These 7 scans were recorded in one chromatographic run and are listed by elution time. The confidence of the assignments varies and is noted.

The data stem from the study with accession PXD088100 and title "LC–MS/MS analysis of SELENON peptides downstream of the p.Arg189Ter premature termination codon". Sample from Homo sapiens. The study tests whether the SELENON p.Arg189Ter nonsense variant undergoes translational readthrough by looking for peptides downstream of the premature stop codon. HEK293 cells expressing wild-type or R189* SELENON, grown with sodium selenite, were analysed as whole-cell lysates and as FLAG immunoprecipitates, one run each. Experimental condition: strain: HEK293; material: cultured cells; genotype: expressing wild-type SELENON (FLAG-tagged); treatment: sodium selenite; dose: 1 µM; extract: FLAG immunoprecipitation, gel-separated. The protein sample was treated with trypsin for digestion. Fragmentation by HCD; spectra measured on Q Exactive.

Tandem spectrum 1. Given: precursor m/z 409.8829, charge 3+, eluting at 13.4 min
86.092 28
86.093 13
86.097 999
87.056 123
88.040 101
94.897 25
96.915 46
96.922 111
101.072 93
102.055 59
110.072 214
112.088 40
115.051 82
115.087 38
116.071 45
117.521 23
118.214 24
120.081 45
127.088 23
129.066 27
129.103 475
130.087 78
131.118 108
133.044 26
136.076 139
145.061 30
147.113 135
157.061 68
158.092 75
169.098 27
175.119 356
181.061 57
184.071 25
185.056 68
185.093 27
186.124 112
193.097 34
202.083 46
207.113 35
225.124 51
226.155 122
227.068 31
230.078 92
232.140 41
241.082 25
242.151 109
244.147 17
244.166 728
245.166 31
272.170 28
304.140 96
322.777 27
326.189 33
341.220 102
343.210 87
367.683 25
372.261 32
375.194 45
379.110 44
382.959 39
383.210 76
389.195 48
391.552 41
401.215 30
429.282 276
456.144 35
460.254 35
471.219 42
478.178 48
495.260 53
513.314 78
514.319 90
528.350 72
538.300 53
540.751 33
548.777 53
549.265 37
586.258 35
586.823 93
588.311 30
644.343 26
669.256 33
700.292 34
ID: IQNN(+0.98)DNVGKPK
Certainty: uncertain, 45%
Next best: IQN(+0.98)NDNVGKPK, uncertain, 45%; IQNNDN(+0.98)VGKPK, outside chance, 10%
Localization is not certain.
Precursor neutral mass: 1226.627 Da
Fragment matches (top candidate):
| m/z | ion |
|---|---|
| 147.113 | y1 |
| 244.166 | y2 |
| 372.261 | y3 |
| 429.282 | y4 |
| 528.350 | y5 |
| 242.151 | b2 |
| 471.219 | b4 |
| 700.292 | b6 |
| 129.103 | y1-H2O |
| 130.087 | y1-NH3 |
| 226.155 | y2-H2O |
| 548.777 | y10-H2O++ |
| 549.265 | y10-NH3++ |
| 225.124 | b2-NH3 |
| 86.097 | imm L/I |
| 87.056 | imm N |
| 88.040 | imm D |
| 101.072 | imm Q |

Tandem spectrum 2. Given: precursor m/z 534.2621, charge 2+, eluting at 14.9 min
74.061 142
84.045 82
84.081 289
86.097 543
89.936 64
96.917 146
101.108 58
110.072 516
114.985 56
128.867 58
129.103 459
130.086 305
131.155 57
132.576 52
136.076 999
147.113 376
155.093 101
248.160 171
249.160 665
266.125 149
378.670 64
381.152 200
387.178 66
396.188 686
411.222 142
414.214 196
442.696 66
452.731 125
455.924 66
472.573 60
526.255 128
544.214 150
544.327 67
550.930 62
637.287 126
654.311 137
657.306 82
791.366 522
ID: YIHQN(+0.98)YTK
Certainty: secure, 99%
Molecular formula: C49H70N12O15 | Bonds covered: 7 of 7 | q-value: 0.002 | Precursor neutral mass: 1066.510 Da
Fragment matches:
| m/z | ion |
|---|---|
| 147.113 | y1 |
| 248.160 | y2 |
| 411.222 | y3 |
| 526.255 | y4 |
| 654.311 | y5 |
| 791.366 | y6 |
| 396.188 | y6++ |
| 452.731 | y7++ |
| 414.214 | b3 |
| 657.306 | b5 |
| 129.103 | y1-H2O |
| 130.086 | y1-NH3 |
| 637.287 | y5-NH3 |
| 249.160 | a2 |
| 266.125 | int(HQ) |
| 381.152 | int(HQN(+0.98)) |
| 544.214 | int(HQN(+0.98)Y) |
| 74.061 | imm T |
| 84.045 | imm Q-NH3 |
| 84.081 | imm K-NH3 |
| 86.097 | imm L/I |
| 101.108 | imm K |
| 110.072 | imm H |
| 136.076 | imm Y |

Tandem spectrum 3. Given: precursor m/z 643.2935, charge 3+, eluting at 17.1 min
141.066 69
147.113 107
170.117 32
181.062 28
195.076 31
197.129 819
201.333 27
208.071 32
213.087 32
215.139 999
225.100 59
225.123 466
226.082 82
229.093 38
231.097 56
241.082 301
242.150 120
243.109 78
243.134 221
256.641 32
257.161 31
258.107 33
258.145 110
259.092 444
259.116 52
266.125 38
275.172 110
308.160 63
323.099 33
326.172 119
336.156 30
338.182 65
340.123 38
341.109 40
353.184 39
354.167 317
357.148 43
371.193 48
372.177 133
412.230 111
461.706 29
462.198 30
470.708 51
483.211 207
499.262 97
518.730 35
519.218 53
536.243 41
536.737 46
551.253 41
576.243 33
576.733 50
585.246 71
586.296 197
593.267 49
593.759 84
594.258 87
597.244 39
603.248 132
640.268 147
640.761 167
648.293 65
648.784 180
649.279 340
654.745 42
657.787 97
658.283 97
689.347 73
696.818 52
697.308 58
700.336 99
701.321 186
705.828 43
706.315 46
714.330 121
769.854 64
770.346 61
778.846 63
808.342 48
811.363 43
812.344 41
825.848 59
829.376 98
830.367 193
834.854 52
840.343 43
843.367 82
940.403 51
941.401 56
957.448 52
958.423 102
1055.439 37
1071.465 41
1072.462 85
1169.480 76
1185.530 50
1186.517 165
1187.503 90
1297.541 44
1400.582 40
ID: ELEELQNNQEN(+0.98)SSHQK
Certainty: probable, 95%
Molecular formula: C77H122N24O34 | Bonds covered: 14 of 15 | Precursor neutral mass: 1926.859 Da
Fragment matches:
| m/z | ion |
|---|---|
| 147.113 | y1 |
| 275.172 | y2 |
| 412.230 | y3 |
| 499.262 | y4 |
| 586.296 | y5 |
| 701.321 | y6 |
| 830.367 | y7 |
| 958.423 | y8 |
| 1072.462 | y9 |
| 536.737 | y9++ |
| 1186.517 | y10 |
| 593.759 | y10++ |
| 657.787 | y11++ |
| 714.330 | y12++ |
| 778.846 | y13++ |
| 843.367 | y14++ |
| 243.134 | b2 |
| 372.177 | b3 |
| 257.161 | y2-H2O |
| 258.145 | y2-NH3 |
| 941.401 | y8-NH3 |
| 470.708 | y8-H2O++ |
| 1055.439 | y9-NH3 |
| 1169.480 | y10-NH3 |
| 585.246 | y10-NH3++ |
| 1297.541 | y11-NH3 |
| 648.784 | y11-H2O++ |
| 649.279 | y11-NH3++ |
| 834.854 | y14-NH3++ |
| 225.123 | b2-H2O |
| 354.167 | b3-H2O |
| 483.211 | b4-H2O |
| 215.139 | a2 |
| 225.100 | int(SH) |
| 229.093 | int(NN) |
| 231.097 | int(EE-CO) |
| 241.082 | int(EE-H2O) |
| 242.150 | int(LQ) |
| 243.109 | int(QN) |
| 258.107 | int(QE) |
| 259.092 | int(EE) |
| 266.125 | int(HQ) |
| 353.184 | int(ELQ-H2O) |
| 371.193 | int(ELQ) |
| 594.258 | y10++ 13C |

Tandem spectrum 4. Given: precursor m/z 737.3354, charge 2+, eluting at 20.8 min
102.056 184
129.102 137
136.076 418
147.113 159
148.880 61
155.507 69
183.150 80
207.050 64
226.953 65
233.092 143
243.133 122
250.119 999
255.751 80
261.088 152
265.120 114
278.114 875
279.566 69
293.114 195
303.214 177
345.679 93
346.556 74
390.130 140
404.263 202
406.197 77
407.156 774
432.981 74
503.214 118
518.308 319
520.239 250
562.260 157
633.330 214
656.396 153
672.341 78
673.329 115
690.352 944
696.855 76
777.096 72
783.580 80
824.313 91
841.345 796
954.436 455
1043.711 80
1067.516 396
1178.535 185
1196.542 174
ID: NYELLC(+47.98)GDNTRK
Certainty: probable, 90%
Molecular formula: C59H96N18O24S | Bonds covered: 10 of 11 | Precursor neutral mass: 1472.656 Da
Fragment matches:
| m/z | ion |
|---|---|
| 147.113 | y1 |
| 303.214 | y2 |
| 404.263 | y3 |
| 518.308 | y4 |
| 690.352 | y6 |
| 345.679 | y6++ |
| 954.436 | y8 |
| 1067.516 | y9 |
| 278.114 | b2 |
| 407.156 | b3 |
| 520.239 | b4 |
| 633.330 | b5 |
| 841.345 | b7 |
| 129.102 | y1-H2O |
| 672.341 | y6-H2O |
| 673.329 | y6-NH3 |
| 1178.535 | y10-H2O |
| 261.088 | b2-NH3 |
| 390.130 | b3-NH3 |
| 503.214 | b4-NH3 |
| 824.313 | b7-NH3 |
| 250.119 | a2 |
| 243.133 | int(EL) |
| 265.120 | int(YE-CO) |
| 293.114 | int(YE) |
| 406.197 | int(YEL) |
| 102.056 | imm E |
| 136.076 | imm Y |

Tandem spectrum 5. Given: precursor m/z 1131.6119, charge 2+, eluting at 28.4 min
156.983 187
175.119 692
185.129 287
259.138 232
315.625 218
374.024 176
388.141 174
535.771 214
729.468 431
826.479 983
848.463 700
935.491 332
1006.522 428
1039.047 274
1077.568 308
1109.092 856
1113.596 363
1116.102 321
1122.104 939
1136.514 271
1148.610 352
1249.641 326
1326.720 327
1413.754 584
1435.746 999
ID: LALSGLRN(+0.98)WTAAASPSAVFATR at M+1
Certainty: probable, 90%
Molecular formula: C101H161N29O30 | Bonds covered: 9 of 21 | Precursor neutral mass: 2261.209 Da (M+1 peak)
Fragment matches:
| m/z | ion |
|---|---|
| 175.119 | y1 |
| 848.463 | y8 |
| 935.491 | y9 |
| 1006.522 | y10 |
| 1077.568 | y11 |
| 1148.610 | y12 |
| 1249.641 | y13 |
| 1435.746 | y14 |
| 1039.047 | y20++ |
| 185.129 | b2 |
| 826.479 | b8 |
| 1113.596 | b10 |
| 1326.720 | b13 |
| 1413.754 | b14 |
| 259.138 | y2-NH3 |
| 1122.104 | p-H2O++ |

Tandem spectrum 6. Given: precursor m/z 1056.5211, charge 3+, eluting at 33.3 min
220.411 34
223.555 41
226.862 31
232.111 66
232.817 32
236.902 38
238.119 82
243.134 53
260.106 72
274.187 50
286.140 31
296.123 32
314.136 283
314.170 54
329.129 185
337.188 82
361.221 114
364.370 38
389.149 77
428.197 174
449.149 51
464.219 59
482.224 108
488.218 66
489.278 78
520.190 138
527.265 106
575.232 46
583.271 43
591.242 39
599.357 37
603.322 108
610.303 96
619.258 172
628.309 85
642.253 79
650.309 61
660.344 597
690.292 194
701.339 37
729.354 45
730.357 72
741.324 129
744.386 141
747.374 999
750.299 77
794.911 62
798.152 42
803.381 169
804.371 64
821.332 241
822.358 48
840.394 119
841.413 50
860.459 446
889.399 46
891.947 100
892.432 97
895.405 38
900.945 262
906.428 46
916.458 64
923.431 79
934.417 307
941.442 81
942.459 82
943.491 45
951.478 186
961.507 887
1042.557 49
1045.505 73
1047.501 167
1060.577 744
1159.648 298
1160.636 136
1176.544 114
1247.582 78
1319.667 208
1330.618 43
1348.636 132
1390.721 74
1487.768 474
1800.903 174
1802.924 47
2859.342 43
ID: MGMEAVMALLEATP(+15.99)DTPAC(+57.02)VVTLSGNQSVR at M+3
Certainty: probable, 90%
Molecular formula: C131H222N36O46S4 | Bonds covered: 24 of 29 | Precursor neutral mass: 3166.541 Da (M+3 peak)
Fragment matches:
| m/z | ion |
|---|---|
| 274.187 | y2 |
| 361.221 | y3 |
| 489.278 | y4 |
| 603.322 | y5 |
| 660.344 | y6 |
| 747.374 | y7 |
| 860.459 | y8 |
| 961.507 | y9 |
| 1060.577 | y10 |
| 1159.648 | y11 |
| 1319.667 | y12 |
| 1390.721 | y13 |
| 1487.768 | y14 |
| 744.386 | y14++ |
| 794.911 | y15++ |
| 449.149 | b4 |
| 520.190 | b5 |
| 619.258 | b6 |
| 750.299 | b7 |
| 821.332 | b8 |
| 934.417 | b9 |
| 1047.501 | b10 |
| 1176.544 | b11 |
| 1247.582 | b12 |
| 1348.636 | b13 |
| 943.491 | y9-H2O |
| 1042.557 | y10-H2O |
| 1330.618 | b13-H2O |
| 906.428 | a9 |
| 232.111 | int(C(+57.02)V-CO) |
| 243.134 | int(LE) |
| 260.106 | int(C(+57.02)V) |
| 286.140 | int(ATP(+15.99)) |
| 296.123 | int(DTP-H2O) |
| 314.136 | int(DTP) |
| 314.170 | int(LEA) |
| 329.129 | int(PAC(+57.02)) |
| 389.149 | int(GMEA) |
| 428.197 | int(PAC(+57.02)V) |
| 527.265 | int(PAC(+57.02)VV) |
| 628.309 | int(PAC(+57.02)VVT) |

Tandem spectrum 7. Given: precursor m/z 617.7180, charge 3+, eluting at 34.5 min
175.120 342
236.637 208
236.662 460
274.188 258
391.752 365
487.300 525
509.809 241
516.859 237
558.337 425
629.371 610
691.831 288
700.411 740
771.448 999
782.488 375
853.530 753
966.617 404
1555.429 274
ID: ARSLALLGALLAAAAAAAVR at M+1
Certainty: secure, 99%
Molecular formula: C82H148N26O22 | Bonds covered: 10 of 19 | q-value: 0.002 | Precursor neutral mass: 1850.132 Da (M+1 peak)
Fragment matches:
| m/z | ion |
|---|---|
| 175.120 | y1 |
| 274.188 | y2 |
| 487.300 | y5 |
| 558.337 | y6 |
| 629.371 | y7 |
| 700.411 | y8 |
| 771.448 | y9 |
| 782.488 | b8 |
| 391.752 | b8++ |
| 853.530 | b9 |
| 966.617 | b10 |